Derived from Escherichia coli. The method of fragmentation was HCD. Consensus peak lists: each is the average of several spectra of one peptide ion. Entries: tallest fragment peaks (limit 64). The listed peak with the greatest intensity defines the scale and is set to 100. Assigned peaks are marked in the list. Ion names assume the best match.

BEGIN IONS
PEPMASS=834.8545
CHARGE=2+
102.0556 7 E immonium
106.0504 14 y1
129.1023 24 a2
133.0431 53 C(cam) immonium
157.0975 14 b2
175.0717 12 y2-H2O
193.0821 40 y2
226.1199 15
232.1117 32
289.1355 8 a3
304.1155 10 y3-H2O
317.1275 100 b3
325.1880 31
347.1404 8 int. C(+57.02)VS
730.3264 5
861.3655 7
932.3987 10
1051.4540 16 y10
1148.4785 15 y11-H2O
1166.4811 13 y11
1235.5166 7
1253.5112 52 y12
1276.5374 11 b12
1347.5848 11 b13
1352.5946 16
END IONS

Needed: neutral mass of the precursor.
1667.694 Da, where the mass equals 2 times (m/z − 1.00728).

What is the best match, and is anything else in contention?
GVC(+57.02)VSDGNTKEEAESS
Confidence in the match: 0.99

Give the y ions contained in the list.
y1, y2, y10, y11 and y12.

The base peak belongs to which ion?
The annotation at m/z 317.1275 is b3, which stands for the first 3 residues (GVC), charge 1+.